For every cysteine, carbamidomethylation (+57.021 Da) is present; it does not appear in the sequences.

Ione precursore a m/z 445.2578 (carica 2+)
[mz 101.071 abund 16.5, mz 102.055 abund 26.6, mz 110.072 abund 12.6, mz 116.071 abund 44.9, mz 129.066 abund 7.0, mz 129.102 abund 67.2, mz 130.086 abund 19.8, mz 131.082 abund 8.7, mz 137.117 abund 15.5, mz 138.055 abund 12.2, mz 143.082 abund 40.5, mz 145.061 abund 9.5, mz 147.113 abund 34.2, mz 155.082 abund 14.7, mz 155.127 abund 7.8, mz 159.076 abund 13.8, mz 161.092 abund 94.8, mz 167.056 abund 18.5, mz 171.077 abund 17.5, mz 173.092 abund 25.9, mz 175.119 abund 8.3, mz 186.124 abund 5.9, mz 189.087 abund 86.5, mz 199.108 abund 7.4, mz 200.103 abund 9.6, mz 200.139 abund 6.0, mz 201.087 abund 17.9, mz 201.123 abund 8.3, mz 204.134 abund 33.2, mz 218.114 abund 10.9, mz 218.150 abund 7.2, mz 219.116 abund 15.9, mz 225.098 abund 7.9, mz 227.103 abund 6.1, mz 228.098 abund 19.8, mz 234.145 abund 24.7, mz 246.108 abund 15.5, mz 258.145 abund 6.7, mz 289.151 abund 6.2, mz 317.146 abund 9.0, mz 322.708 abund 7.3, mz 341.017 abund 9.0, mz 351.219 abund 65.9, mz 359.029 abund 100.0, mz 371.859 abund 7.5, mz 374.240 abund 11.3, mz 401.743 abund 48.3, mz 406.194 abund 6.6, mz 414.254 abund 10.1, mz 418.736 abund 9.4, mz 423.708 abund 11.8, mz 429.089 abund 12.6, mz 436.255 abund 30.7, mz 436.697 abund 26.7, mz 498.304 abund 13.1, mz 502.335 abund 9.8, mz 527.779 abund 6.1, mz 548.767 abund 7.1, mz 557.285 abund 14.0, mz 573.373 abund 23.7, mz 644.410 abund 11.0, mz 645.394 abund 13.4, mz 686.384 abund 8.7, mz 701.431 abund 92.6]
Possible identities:
1) STGAAKAVGK 99%
Mods: none | Chemical formula: C37H68N12O13 | Theoretical neutral mass: 888.5029 Da | Error: -2.1 ppm | Intensity explained: 60% | Observed mass: 888.501 Da | Residues whose order the peaks leave open: A7-V8
Annotation: int GA-CO 101.071, int GA 129.066, y(1)-H2O 129.102, y(1)-NH3 130.086, int TG-CO 131.082, int AA 143.082, y(1) 147.113, int TG 159.076, a(2) 161.092, b(2)-H2O 171.077, y(2)-H2O 186.124, b(2) 189.087, int GAA 200.103, int AK 200.139, y(2) 204.134, a(3) 218.114, b(3)-H2O 228.098, b(3) 246.108, a(4) 289.151, b(4) 317.146, y(7)^2 322.708, y(8)^2 351.219, y(4) 374.240, y(9)^2 401.743, prec-H2O^2 436.255, y(5) 502.335, y(6) 573.373, y(7) 644.410, b(8) 686.384, y(8) 701.431

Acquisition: Sample from Homo sapiens. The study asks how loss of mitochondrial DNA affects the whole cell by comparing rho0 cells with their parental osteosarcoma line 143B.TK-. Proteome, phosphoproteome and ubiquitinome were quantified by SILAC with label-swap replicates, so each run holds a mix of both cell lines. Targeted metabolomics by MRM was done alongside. Recorded for this sample: material: cells; strain: 143B.TK- and its rho0 derivative (mixed); method: SILAC labelling, Q Exactive; silac mix: rho0 cells versus parental 143B.TK- cells. Note that fragmentation was by HCD.